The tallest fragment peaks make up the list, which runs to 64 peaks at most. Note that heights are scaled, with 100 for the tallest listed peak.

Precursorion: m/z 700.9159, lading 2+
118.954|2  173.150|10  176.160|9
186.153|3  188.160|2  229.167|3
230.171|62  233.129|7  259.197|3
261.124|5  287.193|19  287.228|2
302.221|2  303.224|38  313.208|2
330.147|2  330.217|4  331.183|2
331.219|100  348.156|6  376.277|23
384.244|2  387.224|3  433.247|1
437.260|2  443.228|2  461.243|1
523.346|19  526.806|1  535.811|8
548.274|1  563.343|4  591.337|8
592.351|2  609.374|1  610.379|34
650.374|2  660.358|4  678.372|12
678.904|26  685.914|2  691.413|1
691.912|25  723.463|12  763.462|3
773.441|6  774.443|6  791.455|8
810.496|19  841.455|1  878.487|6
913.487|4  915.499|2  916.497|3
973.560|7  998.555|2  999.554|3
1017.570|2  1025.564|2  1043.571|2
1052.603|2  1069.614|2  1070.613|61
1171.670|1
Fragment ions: 230.171 -> whole tag, 233.129 -> internal-PY-CO, 261.124 -> internal-PY, 303.224 -> a1, 330.147 -> internal-PYS-H2O, 331.219 -> b1, 348.156 -> internal-PYS, 376.277 -> y1, 461.243 -> internal-PYSL, 523.346 -> y2, 526.806 -> y7-H2O^2, 535.811 -> y7^2, 548.274 -> internal-PYSLS, 563.343 -> a3, 591.337 -> b3, 610.379 -> y3, 650.374 -> a4, 660.358 -> b4-H2O, 678.372 -> b4, 691.912 -> prec-H2O^2, 723.463 -> y4, 763.462 -> a5, 773.441 -> b5-H2O, 791.455 -> b5, 810.496 -> y5, 878.487 -> b6, 973.560 -> y6, 1025.564 -> b7, 1052.603 -> y7-H2O, 1070.613 -> y7
Shortlist:
1. [TMT6plex]-TPYSLSFK[TMT6plex], 0.99
PTMs: a TMT 6/10/11-plex tag on the N-terminus and a TMT 6/10/11-plex tag on K8 | Formula: C61[13C]8H107N11[15N]2O17 | Error: +4.0 ppm | Order taken from the database: none

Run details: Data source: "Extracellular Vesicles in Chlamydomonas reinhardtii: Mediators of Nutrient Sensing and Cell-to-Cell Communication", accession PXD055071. Sample origin: Chlamydomonas reinhardtii. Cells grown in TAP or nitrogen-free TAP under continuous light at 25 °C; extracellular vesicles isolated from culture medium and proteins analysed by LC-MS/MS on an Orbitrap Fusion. Sample conditions: material: extracellular vesicles from culture medium. Cleavage enzyme: trypsin. Fragment spectra were generated by HCD and measured on Orbitrap Fusion.